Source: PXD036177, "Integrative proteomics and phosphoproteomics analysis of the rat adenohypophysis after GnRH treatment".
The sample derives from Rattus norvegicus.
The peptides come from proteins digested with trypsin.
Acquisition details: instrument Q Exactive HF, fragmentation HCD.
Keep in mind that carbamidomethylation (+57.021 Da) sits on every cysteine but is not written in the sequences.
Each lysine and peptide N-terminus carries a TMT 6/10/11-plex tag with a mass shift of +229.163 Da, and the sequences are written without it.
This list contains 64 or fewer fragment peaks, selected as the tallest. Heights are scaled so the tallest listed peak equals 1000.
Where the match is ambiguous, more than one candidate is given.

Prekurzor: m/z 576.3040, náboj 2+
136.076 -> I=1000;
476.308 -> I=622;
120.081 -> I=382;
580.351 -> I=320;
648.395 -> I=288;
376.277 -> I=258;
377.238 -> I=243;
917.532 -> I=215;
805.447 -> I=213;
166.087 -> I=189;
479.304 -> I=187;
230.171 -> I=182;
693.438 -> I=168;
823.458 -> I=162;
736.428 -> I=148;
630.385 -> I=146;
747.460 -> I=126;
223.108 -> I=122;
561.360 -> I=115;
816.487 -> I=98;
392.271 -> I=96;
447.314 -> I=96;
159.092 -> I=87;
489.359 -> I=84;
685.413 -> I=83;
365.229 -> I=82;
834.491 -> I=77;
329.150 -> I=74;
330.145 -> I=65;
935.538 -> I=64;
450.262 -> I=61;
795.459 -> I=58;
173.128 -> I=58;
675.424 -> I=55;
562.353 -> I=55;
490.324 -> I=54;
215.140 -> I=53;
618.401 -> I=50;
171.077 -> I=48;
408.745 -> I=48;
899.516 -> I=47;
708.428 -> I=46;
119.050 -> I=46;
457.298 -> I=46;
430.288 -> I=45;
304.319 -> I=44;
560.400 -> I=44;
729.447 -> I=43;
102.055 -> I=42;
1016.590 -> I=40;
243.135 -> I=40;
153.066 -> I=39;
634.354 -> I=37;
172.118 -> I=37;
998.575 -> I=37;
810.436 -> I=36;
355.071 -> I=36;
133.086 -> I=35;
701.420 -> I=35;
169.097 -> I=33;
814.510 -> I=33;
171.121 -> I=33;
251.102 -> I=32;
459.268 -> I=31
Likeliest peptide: FVPYSYF
Conf.: strong, 95%
PTMs: only the fixed ones
Precursor mass error: +2.8 ppm
Matched intensity: 46%
Bonds covered: 5 of 6
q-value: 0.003
Observed mass: 1150.593 Da
Order not fixed by the main ion series: P3-Y4
What each peak is: 166.087 y1, 329.150 y2, 377.238 b1, 476.308 b2, 736.428 b4, 823.458 b5, 805.447 b5-H2O, 708.428 a4, 795.459 a5, 223.108 int YS-CO, 251.102 int YS, 120.081 immonium F, 136.076 immonium Y, 230.171 cleaved tag